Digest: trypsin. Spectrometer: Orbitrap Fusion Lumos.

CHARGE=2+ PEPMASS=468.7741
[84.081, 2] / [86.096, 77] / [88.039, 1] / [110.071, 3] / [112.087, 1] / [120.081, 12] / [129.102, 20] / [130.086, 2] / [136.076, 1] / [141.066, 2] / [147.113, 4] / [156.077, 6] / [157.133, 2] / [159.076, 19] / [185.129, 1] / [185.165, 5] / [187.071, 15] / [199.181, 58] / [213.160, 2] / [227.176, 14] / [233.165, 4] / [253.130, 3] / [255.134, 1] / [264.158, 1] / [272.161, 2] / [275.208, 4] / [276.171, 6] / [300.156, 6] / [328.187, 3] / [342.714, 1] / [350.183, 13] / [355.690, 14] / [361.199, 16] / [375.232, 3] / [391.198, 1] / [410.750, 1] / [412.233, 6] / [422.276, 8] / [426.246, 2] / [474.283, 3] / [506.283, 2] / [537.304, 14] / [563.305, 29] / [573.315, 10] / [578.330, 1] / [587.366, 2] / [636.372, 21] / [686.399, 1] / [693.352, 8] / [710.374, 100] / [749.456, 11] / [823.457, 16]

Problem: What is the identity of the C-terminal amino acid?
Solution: That is histidine (H).

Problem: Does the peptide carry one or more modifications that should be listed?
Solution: None.

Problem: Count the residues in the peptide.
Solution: 8 residues in total.

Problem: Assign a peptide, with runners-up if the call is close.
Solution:
* LLFGRPPH (prob. 99%)

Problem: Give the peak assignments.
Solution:
- y1, 156.077
- y2, 253.130
- y3, 350.183
- y4, 506.283
- y5, 563.305
- y6, 710.374
- y6^2, 355.690
- y7, 823.457
- y7^2, 412.233
- b2, 227.176
- b5, 587.366
- b6^2, 342.714
- y6-NH3, 693.352
- a2, 199.181
- internal FGR, 361.199
- internal LFGR, 474.283
- imm L/I, 86.096
- imm H, 110.071
- imm R-NH3, 112.087
- imm F, 120.081

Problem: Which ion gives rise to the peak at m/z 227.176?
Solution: The ion at m/z 227.176 is b2, corresponding to the first 2 residues (LL), charge 1+.

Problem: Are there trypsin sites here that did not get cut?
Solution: No missed cleavages.